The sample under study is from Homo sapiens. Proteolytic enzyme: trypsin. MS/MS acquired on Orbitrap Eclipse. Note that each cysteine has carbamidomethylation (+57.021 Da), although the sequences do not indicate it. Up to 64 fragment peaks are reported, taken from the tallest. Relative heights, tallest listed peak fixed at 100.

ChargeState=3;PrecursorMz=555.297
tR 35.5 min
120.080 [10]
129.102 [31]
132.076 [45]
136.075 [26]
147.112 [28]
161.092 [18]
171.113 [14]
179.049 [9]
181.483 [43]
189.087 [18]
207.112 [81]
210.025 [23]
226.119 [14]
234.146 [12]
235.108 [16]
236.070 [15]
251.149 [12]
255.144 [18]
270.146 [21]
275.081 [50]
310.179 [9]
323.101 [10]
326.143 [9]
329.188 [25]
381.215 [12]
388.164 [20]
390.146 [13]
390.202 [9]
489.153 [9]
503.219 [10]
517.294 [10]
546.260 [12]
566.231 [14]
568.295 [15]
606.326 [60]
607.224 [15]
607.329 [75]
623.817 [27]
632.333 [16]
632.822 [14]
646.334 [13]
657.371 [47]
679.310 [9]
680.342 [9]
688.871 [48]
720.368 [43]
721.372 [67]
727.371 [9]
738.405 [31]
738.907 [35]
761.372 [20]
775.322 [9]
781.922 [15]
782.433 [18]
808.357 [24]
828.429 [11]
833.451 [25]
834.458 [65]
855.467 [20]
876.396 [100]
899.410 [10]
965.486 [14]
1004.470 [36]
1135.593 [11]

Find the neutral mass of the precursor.
1662.869 Da. Working: subtract the proton mass 1.00728 from the m/z, then multiply by 3.

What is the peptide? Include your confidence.
TSVIQGIHTDHNTLK - 0.99

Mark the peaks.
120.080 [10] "?"
129.102 [31] "y1-H2O"
132.076 [45] "?"
136.075 [26] "?"
147.112 [28] "y1"
161.092 [18] "a2"
171.113 [14] "?"
179.049 [9] "?"
181.483 [43] "?"
189.087 [18] "b2"
207.112 [81] "?"
210.025 [23] "?"
226.119 [14] "?"
234.146 [12] "?"
235.108 [16] "?"
236.070 [15] "?"
251.149 [12] "?"
255.144 [18] "?"
270.146 [21] "b3-H2O"
275.081 [50] "?"
310.179 [9] "?"
323.101 [10] "?"
326.143 [9] "?"
329.188 [25] "?"
381.215 [12] "?"
388.164 [20] "?"
390.146 [13] "?"
390.202 [9] "?"
489.153 [9] "?"
503.219 [10] "?"
517.294 [10] "?"
546.260 [12] "?"
566.231 [14] "?"
568.295 [15] "y10^2"
606.326 [60] "?"
607.224 [15] "?"
607.329 [75] "?"
623.817 [27] "y11-NH3^2"
632.333 [16] "y11^2"
632.822 [14] "?"
646.334 [13] "?"
657.371 [47] "?"
679.310 [9] "?"
680.342 [9] "y12-NH3^2"
688.871 [48] "y12^2"
720.368 [43] "?"
721.372 [67] "?"
727.371 [9] "y6"
738.405 [31] "y13^2"
738.907 [35] "y13^2 iso1"
761.372 [20] "?"
775.322 [9] "?"
781.922 [15] "y14^2"
782.433 [18] "?"
808.357 [24] "?"
828.429 [11] "y7"
833.451 [25] "?"
834.458 [65] "?"
855.467 [20] "?"
876.396 [100] "?"
899.410 [10] "?"
965.486 [14] "y8"
1004.470 [36] "?"
1135.593 [11] "y10"
Further peaks fit a co-eluting peptide: NCLNPQFSK (2+), giving y2 = 234.146, b2 = 275.081, y3 = 381.215, b3 = 388.164, y5 = 606.326, y6 = 720.368, y7 = 833.451